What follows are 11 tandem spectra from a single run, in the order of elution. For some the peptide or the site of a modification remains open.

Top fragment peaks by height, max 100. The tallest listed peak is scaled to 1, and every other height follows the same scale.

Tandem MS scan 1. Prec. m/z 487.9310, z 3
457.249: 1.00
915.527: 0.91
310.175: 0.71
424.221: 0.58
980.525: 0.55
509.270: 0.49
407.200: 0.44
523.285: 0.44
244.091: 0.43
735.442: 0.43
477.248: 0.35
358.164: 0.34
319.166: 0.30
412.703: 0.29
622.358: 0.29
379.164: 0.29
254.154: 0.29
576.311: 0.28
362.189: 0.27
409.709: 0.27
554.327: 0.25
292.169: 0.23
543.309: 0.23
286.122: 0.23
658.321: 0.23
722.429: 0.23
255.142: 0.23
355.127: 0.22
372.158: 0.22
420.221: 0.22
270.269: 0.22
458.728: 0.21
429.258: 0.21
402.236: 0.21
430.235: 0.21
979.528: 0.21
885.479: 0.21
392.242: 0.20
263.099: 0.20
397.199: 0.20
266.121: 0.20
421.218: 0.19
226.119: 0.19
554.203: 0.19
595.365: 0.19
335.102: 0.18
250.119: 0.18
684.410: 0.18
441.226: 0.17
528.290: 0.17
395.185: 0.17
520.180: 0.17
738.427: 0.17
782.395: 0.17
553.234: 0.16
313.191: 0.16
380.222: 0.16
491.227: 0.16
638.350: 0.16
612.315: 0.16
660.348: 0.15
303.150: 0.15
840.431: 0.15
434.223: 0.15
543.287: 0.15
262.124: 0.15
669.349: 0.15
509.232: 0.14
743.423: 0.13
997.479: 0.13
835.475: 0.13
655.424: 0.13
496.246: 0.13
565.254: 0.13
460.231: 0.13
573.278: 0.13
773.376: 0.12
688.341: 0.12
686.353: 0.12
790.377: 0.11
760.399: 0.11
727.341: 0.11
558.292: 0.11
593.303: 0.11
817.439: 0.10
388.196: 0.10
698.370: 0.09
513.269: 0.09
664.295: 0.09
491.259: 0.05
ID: GPAEKPM[Oxidation]IVVNYK, 99%
Chemical formula: C66H108N16O19S
Theoretical neutral mass: 1460.7697 Da
Precursor mass error: +1.0 ppm
Matched intensity: 21%
Cleavages seen: 7 of 12
Species: Arabidopsis thaliana
Precursor neutral mass: 1460.771 Da
Termini: one end was not made by the enzyme
Order not fixed by the main ion series: G1-A3, E4-K5, P6-M7, Y12-K13
Identified fragments: 226.119 is b3, 292.169 is y2-H2O, 310.175 is y2, 424.221 is y3, 523.285 is y4, 622.358 is y5, 727.341 is b7, 735.442 is y6, 840.431 is b8, 915.527 is y8-CH4SO, 979.528 is y8

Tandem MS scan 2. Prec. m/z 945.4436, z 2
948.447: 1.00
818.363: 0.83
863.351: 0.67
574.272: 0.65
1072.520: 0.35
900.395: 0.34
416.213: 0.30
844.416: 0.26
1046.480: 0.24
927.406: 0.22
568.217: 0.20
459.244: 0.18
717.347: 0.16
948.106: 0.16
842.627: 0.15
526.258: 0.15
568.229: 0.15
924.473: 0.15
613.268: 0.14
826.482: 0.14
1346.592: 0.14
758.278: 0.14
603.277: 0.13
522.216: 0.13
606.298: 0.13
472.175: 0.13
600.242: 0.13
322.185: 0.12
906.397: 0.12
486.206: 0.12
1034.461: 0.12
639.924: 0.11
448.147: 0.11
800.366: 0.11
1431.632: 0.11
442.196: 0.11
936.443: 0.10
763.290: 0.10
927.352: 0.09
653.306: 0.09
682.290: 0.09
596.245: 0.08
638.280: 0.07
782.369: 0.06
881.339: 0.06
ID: TLQSNSNVVEPM[Oxidation]N[Deamidated]HFR, 70%
Precursor neutral mass: 1888.873 Da
Identified fragments: 322.185 is y2, 459.244 is y3, 526.258 is b5-H2O, 574.272 is y4, 818.363 is y6, 844.416 is b8, 936.443 is parent-H2O++, 1046.480 is y8, 1072.520 is b10, 1346.592 is y11, 1431.632 is b13

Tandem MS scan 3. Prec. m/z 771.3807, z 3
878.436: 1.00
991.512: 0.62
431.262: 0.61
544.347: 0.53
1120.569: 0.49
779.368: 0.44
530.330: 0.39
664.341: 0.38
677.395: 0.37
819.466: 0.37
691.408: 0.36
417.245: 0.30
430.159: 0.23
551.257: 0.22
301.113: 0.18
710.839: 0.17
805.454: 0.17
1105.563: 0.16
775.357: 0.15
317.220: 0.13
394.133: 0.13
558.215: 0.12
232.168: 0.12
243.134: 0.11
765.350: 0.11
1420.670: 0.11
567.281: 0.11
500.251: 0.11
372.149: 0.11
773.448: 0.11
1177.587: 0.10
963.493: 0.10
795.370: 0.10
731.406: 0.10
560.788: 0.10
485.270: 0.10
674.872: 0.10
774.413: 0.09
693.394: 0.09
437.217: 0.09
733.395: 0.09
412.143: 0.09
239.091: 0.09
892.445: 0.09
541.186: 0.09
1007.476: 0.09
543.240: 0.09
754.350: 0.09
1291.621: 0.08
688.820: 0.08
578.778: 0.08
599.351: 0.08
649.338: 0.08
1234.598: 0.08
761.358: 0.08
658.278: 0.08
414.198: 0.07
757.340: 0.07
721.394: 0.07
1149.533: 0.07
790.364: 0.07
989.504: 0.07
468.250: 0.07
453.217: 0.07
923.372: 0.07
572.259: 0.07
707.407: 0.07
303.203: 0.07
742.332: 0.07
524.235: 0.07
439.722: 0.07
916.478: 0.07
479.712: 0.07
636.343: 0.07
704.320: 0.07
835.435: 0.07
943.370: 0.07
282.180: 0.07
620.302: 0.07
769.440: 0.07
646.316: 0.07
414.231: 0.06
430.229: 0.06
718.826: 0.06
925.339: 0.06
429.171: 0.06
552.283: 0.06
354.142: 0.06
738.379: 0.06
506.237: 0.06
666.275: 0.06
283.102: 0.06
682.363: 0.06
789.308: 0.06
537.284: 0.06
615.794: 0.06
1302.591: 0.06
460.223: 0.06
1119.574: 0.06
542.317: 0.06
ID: GPVTGLDFHPNGELLASIDTTGT, 55%
Precursor neutral mass: 2311.120 Da
Identified fragments: 754.350 is y15-H2O++, 765.350 is y8, 878.436 is y9, 991.512 is y10, 1120.569 is y11, 1177.587 is y12, 1291.621 is y13

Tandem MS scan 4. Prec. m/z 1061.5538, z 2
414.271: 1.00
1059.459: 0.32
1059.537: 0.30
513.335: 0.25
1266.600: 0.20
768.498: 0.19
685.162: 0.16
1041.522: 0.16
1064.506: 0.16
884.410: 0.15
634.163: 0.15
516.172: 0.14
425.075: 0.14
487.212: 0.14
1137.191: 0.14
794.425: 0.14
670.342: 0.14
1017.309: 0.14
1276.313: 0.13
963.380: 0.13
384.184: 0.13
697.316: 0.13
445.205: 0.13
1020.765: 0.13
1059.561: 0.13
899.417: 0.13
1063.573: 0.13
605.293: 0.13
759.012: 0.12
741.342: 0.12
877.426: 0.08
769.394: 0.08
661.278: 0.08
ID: TAPNPSEAQTLEDGVVVPLGK, 90%
Chemical formula: C92H152N24O33
Theoretical neutral mass: 2121.0954 Da
Precursor mass error: -1.1 ppm
Matched intensity: 29%
Cleavages seen: 5 of 20
Precursor neutral mass: 2121.093 Da
Order not fixed by the main ion series: T1-N4, P5-E7, A8-D13, G14-V16, P18-K21
Identified fragments: 384.184 is b4, 414.271 is y4, 513.335 is y5, 697.316 is b7, 768.498 is y8

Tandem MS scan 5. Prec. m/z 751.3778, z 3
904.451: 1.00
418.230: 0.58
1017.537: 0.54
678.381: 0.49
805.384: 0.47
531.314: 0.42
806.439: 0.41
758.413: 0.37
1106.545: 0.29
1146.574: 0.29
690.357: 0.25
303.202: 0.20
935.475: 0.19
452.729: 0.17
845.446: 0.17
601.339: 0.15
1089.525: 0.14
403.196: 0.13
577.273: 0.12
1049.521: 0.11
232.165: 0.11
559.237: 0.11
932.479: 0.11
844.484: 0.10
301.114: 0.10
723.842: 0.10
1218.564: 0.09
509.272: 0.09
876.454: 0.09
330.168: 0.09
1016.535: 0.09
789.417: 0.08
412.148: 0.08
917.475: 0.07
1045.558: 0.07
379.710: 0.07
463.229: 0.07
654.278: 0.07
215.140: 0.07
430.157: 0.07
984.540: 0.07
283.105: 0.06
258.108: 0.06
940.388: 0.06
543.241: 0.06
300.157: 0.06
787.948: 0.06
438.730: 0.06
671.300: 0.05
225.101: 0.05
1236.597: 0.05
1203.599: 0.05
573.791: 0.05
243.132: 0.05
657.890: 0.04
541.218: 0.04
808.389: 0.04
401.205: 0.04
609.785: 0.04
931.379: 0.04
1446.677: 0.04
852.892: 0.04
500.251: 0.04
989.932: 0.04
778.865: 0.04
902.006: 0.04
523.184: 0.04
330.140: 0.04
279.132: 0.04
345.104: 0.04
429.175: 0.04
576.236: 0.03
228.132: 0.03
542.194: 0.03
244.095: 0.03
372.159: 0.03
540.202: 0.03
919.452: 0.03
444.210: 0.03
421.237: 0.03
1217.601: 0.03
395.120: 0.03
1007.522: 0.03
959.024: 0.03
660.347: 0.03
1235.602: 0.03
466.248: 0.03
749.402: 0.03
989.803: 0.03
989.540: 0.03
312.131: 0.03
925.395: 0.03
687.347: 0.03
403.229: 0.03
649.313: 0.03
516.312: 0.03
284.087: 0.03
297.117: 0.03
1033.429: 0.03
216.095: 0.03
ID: none found
Precursor neutral mass: 2251.112 Da

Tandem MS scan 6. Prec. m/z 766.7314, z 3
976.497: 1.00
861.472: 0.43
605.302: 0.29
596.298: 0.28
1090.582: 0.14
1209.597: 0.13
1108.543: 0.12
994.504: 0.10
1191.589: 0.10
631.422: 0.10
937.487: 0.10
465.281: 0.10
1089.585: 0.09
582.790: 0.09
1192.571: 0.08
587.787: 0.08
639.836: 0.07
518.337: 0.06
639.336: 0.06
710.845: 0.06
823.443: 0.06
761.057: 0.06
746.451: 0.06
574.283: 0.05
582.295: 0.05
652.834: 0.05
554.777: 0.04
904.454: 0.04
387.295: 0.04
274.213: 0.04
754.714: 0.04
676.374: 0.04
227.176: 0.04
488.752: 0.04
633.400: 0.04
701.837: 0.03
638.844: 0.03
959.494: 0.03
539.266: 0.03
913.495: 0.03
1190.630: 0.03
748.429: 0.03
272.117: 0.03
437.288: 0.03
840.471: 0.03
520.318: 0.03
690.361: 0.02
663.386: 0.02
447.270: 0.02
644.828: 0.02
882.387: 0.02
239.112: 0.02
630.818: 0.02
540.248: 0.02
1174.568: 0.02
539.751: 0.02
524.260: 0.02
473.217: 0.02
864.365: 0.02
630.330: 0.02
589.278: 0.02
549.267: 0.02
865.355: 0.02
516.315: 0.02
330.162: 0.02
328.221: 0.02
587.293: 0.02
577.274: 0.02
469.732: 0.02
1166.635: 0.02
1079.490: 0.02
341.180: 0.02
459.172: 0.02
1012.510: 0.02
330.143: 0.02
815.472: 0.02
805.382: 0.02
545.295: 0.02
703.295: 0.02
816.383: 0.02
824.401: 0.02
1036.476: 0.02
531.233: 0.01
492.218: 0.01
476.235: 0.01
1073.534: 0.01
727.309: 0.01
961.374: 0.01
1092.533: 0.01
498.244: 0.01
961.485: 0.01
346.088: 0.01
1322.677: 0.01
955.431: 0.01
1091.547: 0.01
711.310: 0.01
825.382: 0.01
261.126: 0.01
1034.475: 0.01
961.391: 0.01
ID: no peptide assigned
Precursor neutral mass: 2297.172 Da

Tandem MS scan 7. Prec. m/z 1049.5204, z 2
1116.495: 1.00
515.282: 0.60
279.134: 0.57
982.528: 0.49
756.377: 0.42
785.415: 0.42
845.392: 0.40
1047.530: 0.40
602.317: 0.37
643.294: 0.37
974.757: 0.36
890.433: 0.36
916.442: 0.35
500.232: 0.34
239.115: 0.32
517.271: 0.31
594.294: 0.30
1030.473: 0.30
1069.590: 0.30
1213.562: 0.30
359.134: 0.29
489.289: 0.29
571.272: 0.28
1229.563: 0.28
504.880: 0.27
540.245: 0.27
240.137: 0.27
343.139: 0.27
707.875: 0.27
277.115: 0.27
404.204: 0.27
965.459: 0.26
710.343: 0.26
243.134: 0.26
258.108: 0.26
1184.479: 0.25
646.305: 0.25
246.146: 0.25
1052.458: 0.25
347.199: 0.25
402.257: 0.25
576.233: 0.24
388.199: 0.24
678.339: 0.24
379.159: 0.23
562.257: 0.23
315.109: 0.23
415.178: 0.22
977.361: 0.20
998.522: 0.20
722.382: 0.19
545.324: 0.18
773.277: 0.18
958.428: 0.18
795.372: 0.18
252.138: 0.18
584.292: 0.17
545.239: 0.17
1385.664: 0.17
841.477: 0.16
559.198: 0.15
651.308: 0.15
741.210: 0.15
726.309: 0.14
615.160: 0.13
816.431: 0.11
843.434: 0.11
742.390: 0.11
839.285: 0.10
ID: VLDEADLLLSYGYEDNLR, 50%
Precursor neutral mass: 2097.026 Da
Identified fragments: 517.271 is y4, 643.294 is b6, 646.305 is y5, 756.377 is b7, 982.528 is b9, 1069.590 is b10, 1116.495 is y9, 1229.563 is y10

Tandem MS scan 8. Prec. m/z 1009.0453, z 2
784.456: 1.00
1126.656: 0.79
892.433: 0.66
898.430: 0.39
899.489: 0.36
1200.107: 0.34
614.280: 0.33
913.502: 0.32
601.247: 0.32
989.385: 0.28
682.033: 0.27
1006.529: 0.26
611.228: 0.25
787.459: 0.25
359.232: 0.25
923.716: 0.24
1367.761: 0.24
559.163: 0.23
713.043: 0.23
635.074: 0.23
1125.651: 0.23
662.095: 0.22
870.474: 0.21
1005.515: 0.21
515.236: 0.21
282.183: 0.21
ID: VELQSKVDLLNQEIEFL, 90%
Chemical formula: C91H149N21O30
Theoretical neutral mass: 2016.0779 Da
Precursor mass error: -0.9 ppm
Matched intensity: 32%
Cleavages seen: 5 of 16
Species: Homo sapiens
Precursor neutral mass: 2016.076 Da
Termini: one end was not made by the enzyme
Order not fixed by the main ion series: V1-V7, N11-Q12, E13-L17
Identified fragments: 784.456 is b7, 892.433 is y7, 899.489 is b8, 1005.515 is y8, 1125.651 is b10, 1367.761 is b12

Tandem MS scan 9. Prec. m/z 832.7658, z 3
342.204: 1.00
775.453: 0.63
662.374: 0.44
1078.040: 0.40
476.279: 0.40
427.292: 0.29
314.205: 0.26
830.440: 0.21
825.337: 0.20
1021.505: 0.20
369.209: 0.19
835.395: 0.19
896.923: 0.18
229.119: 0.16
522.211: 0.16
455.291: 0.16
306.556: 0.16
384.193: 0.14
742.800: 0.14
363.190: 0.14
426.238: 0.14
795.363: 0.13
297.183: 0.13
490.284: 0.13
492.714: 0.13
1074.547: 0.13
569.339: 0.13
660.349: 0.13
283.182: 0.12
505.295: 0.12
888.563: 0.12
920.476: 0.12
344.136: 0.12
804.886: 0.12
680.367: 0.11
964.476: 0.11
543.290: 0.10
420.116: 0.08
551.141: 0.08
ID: IDLLNQN[Deamidated]GHTADLDSLLSVLSEK, 80%
Precursor neutral mass: 2495.276 Da
Identified fragments: 229.119 is b2, 314.205 is a3, 342.204 is b3, 363.190 is y3, 427.292 is a4, 455.291 is b4, 476.279 is y4, 569.339 is b5, 662.374 is y6, 680.367 is b6-NH3, 775.453 is y7, 804.886 is b15++, 964.476 is y18++, 1021.505 is y19++, 1078.040 is y20++

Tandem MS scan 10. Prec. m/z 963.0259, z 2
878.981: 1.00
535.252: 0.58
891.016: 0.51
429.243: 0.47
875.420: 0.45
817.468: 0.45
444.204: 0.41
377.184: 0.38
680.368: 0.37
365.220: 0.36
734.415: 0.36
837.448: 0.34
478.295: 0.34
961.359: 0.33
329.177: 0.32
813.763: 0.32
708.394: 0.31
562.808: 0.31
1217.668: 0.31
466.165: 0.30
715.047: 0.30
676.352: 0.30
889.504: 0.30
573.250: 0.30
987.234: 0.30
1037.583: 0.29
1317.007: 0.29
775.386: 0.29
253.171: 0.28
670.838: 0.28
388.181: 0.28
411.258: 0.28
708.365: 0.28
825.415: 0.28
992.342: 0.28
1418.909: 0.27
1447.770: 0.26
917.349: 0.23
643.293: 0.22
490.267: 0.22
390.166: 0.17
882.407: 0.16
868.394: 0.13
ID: PAPVITEEVTASLEDLIK, 65%
Precursor neutral mass: 1924.037 Da
Identified fragments: 365.220 is b4, 478.295 is b5, 708.394 is b7, 817.468 is y7, 837.448 is b8, 878.981 is y16++, 1217.668 is y11, 1447.770 is y13

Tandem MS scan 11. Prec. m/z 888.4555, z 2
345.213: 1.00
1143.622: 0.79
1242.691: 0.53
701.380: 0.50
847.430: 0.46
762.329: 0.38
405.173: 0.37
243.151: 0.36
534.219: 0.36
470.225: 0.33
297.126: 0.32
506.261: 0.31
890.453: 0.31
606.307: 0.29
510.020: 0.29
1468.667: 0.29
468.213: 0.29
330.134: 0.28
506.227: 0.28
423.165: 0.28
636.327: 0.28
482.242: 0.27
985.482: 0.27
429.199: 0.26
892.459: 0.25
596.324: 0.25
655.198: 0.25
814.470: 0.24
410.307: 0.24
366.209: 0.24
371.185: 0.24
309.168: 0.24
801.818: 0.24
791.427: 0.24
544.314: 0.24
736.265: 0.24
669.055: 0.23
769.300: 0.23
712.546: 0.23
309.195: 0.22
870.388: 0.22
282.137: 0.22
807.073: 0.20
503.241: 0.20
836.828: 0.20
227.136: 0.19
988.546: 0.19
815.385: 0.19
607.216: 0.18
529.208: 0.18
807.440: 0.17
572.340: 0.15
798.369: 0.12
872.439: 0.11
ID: GFEEAVESILENLPTK, 90%
Chemical formula: C79H126N18O28
Theoretical neutral mass: 1774.8989 Da
Precursor mass error: -1.4 ppm
Matched intensity: 29%
Cleavages seen: 7 of 15
Precursor neutral mass: 1774.896 Da
Termini: one end was not made by the enzyme
Order not fixed by the main ion series: G1-A5, S8-I9, N12-L13, P14-K16
Identified fragments: 345.213 is y3, 429.199 is EEAV internal, 506.227 is a5, 534.219 is b5, 572.340 is y5, 701.380 is y6, 762.329 is b7, 814.470 is y7, 1143.622 is y10, 1242.691 is y11

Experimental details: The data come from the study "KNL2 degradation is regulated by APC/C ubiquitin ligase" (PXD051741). Species sampled: Arabidopsis thaliana. Sample conditions: extract: IgG bead affinity purification, in-gel tryptic digest. The protease here was trypsin. Instrument used: maXis.